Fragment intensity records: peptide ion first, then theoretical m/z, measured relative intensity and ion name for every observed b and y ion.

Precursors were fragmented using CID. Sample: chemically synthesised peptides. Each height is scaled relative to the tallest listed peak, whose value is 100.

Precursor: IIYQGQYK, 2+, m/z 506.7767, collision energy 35
227.175, 23 <b2>
310.176, 2 <y2>
390.239, 4 <b3>
393.693, 17 <y6(2+)>
438.235, 1 <y3>
450.235, 3 <y7(2+)>
495.256, 15 <y4>
518.297, 2 <b4>
623.315, 10 <y5>
703.377, 2 <b6>
786.378, 100 <y6>
866.441, 2 <b7>
899.462, 4 <y7>

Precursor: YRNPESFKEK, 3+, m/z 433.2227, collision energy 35
147.113, 19 <y1>
266.137, 11 <b4(2+)>
276.155, 14 <y2>
320.172, 73 <b2>
330.659, 32 <b5(2+)>
374.175, 16 <b6(2+)>
384.200, 11 <y6(2+)>
404.250, 19 <y3>
447.709, 5 <b7(2+)>
489.748, 11 <y8(2+)>
511.756, 11 <b8(2+)>
531.267, 3 <b4>
551.319, 38 <y4>
567.799, 14 <y9(2+)>
576.278, 89 <b9(2+)>
638.351, 100 <y5>
660.310, 19 <b5>
894.410, 3 <b7>

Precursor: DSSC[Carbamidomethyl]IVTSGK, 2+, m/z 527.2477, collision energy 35
203.066, 16 <b2>
204.134, 10 <y2>
290.098, 4 <b3>
291.166, 41 <y3>
382.702, 8 <y7(2+)>
392.214, 100 <y4>
426.218, 60 <y8(2+)>
450.129, 11 <b4>
469.734, 8 <y9(2+)>
491.282, 86 <y5>
563.213, 22 <b5>
604.366, 51 <y6>
662.281, 42 <b6>
763.329, 19 <b7>
764.397, 52 <y7>
850.361, 6 <b8>
851.429, 70 <y8>
907.383, 2 <b9>

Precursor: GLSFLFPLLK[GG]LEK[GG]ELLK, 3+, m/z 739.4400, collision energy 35
258.145, 1 <b3>
405.213, 2 <b4>
502.324, 2 <y4>
518.297, 6 <b5>
614.867, 2 <y8(2+)>
615.866, 1 <b10(2+)>
665.366, 4 <b6>
671.409, 2 <y9(2+)>
727.951, 3 <y10(2+)>
744.461, 1 <y5>
776.477, 22 <y11(2+)>
850.011, 100 <y12(2+)>
873.504, 2 <y6>
906.553, 67 <y13(2+)>
979.062, 1 <b15(2+)>
980.088, 11 <y14(2+)>
986.588, 2 <y7>
988.587, 2 <b9>
1035.604, 1 <b16(2+)>

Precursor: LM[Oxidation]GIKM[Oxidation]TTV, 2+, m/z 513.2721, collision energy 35
219.134, 12 <y2>
261.127, 37 <b2>
318.148, 11 <b3>
320.182, 1 <y3>
383.212, 1 <y7(2+)>
404.209, 11 <b7(2+)>
431.232, 56 <b4>
454.733, 87 <b8(2+)>
456.730, 19 <y8(2+)>
467.217, 7 <y4>
559.327, 5 <b5>
595.312, 35 <y5>
706.363, 5 <b6>
708.396, 5 <y6>
765.417, 100 <y7>
807.410, 19 <b7>
908.458, 12 <b8>
912.453, 3 <y8>